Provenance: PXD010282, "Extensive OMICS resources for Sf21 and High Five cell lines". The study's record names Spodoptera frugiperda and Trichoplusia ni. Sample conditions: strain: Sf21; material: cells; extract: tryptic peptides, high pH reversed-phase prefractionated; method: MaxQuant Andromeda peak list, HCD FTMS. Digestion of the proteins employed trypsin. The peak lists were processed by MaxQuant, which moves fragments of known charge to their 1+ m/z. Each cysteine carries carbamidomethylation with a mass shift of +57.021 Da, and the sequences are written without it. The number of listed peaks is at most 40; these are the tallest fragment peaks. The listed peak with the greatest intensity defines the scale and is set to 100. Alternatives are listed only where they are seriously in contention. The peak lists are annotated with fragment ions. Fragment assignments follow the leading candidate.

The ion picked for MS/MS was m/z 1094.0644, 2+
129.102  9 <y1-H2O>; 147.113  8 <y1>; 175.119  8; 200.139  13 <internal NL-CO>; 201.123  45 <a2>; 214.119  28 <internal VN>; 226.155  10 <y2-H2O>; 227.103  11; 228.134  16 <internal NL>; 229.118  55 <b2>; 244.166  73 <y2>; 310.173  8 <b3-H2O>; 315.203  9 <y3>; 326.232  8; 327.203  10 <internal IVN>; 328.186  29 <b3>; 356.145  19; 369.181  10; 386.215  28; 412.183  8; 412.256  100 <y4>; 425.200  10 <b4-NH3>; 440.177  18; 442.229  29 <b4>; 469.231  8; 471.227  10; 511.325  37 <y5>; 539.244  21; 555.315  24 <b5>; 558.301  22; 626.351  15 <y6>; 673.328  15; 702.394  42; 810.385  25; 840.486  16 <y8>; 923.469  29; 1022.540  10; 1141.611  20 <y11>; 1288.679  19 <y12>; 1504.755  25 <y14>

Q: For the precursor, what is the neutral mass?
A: The m/z less the proton mass (1.00728), all multiplied by 2, is 2186.114 Da.

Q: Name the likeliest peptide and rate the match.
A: DIVNLQSEFSDVTLDVPAPK [near certain, 99%]

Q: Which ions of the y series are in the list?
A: y1, y2, y3, y4, y5, y6, y8, y11, y12 and y14.

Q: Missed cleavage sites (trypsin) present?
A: No missed cleavages.